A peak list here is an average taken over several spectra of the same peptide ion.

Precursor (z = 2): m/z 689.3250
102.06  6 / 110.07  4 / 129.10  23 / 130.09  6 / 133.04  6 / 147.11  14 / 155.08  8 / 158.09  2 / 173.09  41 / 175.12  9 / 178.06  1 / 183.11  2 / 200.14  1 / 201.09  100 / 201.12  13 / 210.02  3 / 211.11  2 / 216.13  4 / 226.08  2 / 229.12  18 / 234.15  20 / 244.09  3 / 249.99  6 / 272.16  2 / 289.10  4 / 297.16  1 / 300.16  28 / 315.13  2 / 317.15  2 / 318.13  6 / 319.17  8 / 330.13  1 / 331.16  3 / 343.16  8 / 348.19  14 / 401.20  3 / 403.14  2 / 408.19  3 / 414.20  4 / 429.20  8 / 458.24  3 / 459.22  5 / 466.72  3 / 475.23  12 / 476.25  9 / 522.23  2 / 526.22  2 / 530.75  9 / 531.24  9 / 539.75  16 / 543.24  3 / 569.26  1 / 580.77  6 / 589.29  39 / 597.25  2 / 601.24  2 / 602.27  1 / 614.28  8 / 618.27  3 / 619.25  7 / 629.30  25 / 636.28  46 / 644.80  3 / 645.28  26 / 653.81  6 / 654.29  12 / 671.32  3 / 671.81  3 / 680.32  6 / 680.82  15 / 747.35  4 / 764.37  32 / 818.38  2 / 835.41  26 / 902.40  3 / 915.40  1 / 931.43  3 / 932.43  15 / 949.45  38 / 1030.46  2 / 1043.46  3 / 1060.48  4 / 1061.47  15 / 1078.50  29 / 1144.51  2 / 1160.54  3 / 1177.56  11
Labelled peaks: y_1 +K 147.11, y_2 +S 234.15, y_3 +N 348.19, y_4 +Q 476.25, y_5 +C[+57.0215] 636.28, y_6 +K 764.37, y_7 +A 835.41, y_8 +N 949.45, y_8 2+ 475.23, y_9 +E 1078.50, y_9 2+ 539.75, y_10 +V 1177.56, y_10 2+ 589.29, y_11 2+ +E 653.81, b_2 +AE 201.09, b_3 +V 300.16, b_4 +E 429.20, b_5 +N 543.24, b_6 +A 614.28, b_8 +KC[+57.0215] 902.40, b_9 +Q 1030.46, b_10 +N 1144.51, y_1-H2O 129.10, y_1-NH3 130.09, y_2-H2O 216.13, y_3-NH3 331.16, y_4-H2O 458.24, y_4-NH3 459.22, y_5-H2O 618.27, y_5-NH3 619.25, y_6-NH3 747.35, y_7-NH3 818.38, y_8-NH3 932.43, y_8-NH3 2+ 466.72, y_9-H2O 1060.48, y_9-NH3 1061.47, y_9-H2O 2+ 530.75, y_10-NH3 1160.54, y_10-NH3 2+ 580.77, y_11-H2O 2+ 644.80, b_5-NH3 526.22, b_6-NH3 597.25, a_2 173.09, a_3 272.16, a_4 401.20, precursor-H2O 2+ 680.32, precursor-NH3 2+ 680.82, int(AK) 200.14, int(EV-CO) 201.12, int(EV-H2O) 211.11, int(EN-H2O) 226.08, int(EV) 229.12, int(EN) 244.09, int(C[+57.0215]Q) 289.10, int(ENA) 315.13, int(VEN) 343.16, int(C[+57.0215]QN) 403.14, int(VENA) 414.20, immonium E 102.06, immonium C(cam) 133.04, y_9-H2O 2+ isotope 531.24
Shortlist:
#1 AEVENAKC[+57.0215]QNSK [99%]
Calculated monoisotopic mass: 1376.6354 Da
Matched intensity: 84%
Residues whose order the peaks leave open: none

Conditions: The sample originates from Homo sapiens. Fragmented by HCD.